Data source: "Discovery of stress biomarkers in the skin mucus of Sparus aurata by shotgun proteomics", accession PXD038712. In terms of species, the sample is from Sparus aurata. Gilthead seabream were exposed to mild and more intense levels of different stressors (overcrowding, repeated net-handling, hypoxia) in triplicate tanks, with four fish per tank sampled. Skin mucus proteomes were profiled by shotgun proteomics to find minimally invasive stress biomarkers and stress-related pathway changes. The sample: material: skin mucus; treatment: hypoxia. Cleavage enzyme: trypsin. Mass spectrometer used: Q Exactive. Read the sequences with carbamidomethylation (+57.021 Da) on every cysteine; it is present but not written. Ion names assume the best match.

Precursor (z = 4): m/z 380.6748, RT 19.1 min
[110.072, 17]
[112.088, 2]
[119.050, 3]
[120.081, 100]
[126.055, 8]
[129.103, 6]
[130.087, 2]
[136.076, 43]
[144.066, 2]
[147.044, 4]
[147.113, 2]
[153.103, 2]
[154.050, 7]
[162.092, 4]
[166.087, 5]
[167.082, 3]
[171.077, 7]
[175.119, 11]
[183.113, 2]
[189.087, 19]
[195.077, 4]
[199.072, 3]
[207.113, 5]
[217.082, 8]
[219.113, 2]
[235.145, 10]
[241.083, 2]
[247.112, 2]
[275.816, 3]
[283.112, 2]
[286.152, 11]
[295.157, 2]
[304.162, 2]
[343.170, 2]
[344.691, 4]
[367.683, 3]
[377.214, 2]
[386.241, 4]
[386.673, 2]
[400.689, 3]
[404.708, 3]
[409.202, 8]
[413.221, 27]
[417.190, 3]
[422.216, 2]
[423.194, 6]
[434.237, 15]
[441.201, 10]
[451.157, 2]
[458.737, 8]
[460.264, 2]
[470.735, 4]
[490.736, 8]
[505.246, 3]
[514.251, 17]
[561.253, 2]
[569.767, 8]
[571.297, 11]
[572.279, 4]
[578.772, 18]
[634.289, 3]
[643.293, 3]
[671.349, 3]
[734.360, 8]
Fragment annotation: [(110.072, "Imm-H"), (112.088, "Imm-R-NH3"), (120.081, "Imm-F"), (175.119, "y1"), (189.087, "internal-SE-CO"), (199.072, "internal-SE-H2O"), (207.113, "a2"), (217.082, "internal-SE"), (275.816, "y6³⁺"), (286.152, "y2-H2O"), (295.157, "y4²⁺"), (304.162, "y2"), (343.170, "y8³⁺"), (344.691, "y5²⁺"), (404.708, "y6-NH3²⁺"), (413.221, "y6²⁺"), (460.264, "y3"), (470.735, "y7²⁺"), (505.246, "y8-H2O²⁺"), (514.251, "y8²⁺"), (569.767, "y9-H2O²⁺"), (571.297, "y4-H2O"), (572.279, "y4-NH3"), (578.772, "y9²⁺"), (634.289, "y10-H2O²⁺"), (643.293, "y10²⁺"), (671.349, "y5-NH3")]
Candidate: FSEESDHVERER
Match probability: 99%
Mods: none
Calculated mass: 1518.6699 Da
Matched intensity: 59%
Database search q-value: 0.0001
Neutral mass: 1518.670 Da
Order not shown by the fragments: F1-S2